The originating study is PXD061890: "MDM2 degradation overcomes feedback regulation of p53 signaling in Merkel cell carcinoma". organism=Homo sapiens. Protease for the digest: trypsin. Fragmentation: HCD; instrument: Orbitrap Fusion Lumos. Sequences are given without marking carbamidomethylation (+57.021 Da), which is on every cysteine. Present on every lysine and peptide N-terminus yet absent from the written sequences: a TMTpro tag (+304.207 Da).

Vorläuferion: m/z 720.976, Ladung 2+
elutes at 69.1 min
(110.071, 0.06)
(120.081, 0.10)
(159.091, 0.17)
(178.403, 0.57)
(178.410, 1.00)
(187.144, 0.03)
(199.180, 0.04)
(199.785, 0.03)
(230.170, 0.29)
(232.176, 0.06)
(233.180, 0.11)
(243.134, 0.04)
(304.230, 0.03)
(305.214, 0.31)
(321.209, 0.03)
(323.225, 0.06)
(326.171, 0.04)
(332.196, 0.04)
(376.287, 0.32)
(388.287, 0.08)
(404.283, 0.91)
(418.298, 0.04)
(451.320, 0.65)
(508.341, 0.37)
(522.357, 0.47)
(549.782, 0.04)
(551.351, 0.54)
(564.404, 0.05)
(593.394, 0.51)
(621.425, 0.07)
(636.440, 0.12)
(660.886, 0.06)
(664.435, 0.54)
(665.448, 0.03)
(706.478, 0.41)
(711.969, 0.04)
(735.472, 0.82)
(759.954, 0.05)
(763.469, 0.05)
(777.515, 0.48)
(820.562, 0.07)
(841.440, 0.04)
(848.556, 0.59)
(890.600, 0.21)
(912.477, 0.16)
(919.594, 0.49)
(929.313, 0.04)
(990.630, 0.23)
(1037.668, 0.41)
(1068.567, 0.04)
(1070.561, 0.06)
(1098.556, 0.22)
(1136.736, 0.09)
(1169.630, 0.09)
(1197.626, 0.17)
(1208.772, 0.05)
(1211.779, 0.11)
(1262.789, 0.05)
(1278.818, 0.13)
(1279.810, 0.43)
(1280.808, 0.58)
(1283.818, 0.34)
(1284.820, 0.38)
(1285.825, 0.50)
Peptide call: VFLALAAK
Reliability: confident, 99%
Modified residues: only the fixed ones
Monoisotopic mass: 1439.9361 Da
Intensity explained: 55%
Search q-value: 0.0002
Measured neutral mass: 1439.937 Da
Stretches of unproven order: none
Fragment annotation:
(110.071, 0.06) [unknown]
(120.081, 0.10) [imm. F]
(159.091, 0.17) [unknown]
(178.403, 0.57) [unknown]
(178.410, 1.00) [unknown]
(187.144, 0.03) [unknown]
(199.180, 0.04) [unknown]
(199.785, 0.03) [unknown]
(230.170, 0.29) [unknown]
(232.176, 0.06) [unknown]
(233.180, 0.11) [unknown]
(243.134, 0.04) [unknown]
(304.230, 0.03) [unknown]
(305.214, 0.31) [whole tag]
(321.209, 0.03) [unknown]
(323.225, 0.06) [unknown]
(326.171, 0.04) [unknown]
(332.196, 0.04) [internal FLA]
(376.287, 0.32) [a1]
(388.287, 0.08) [unknown]
(404.283, 0.91) [b1]
(418.298, 0.04) [unknown]
(451.320, 0.65) [y1]
(508.341, 0.37) [unknown]
(522.357, 0.47) [y2]
(549.782, 0.04) [unknown]
(551.351, 0.54) [b2]
(564.404, 0.05) [unknown]
(593.394, 0.51) [y3]
(621.425, 0.07) [unknown]
(636.440, 0.12) [a3]
(660.886, 0.06) [unknown]
(664.435, 0.54) [b3]
(665.448, 0.03) [unknown]
(706.478, 0.41) [y4]
(711.969, 0.04) [prec-H2O(2+)]
(735.472, 0.82) [b4]
(759.954, 0.05) [unknown]
(763.469, 0.05) [unknown]
(777.515, 0.48) [y5]
(820.562, 0.07) [a5]
(841.440, 0.04) [unknown]
(848.556, 0.59) [b5]
(890.600, 0.21) [y6]
(912.477, 0.16) [unknown]
(919.594, 0.49) [b6]
(929.313, 0.04) [unknown]
(990.630, 0.23) [b7]
(1037.668, 0.41) [y7]
(1068.567, 0.04) [unknown]
(1070.561, 0.06) [unknown]
(1098.556, 0.22) [unknown]
(1136.736, 0.09) [unknown]
(1169.630, 0.09) [unknown]
(1197.626, 0.17) [unknown]
(1208.772, 0.05) [unknown]
(1211.779, 0.11) [unknown]
(1262.789, 0.05) [unknown]
(1278.818, 0.13) [unknown]
(1279.810, 0.43) [unknown]
(1280.808, 0.58) [unknown]
(1283.818, 0.34) [unknown]
(1284.820, 0.38) [unknown]
(1285.825, 0.50) [unknown]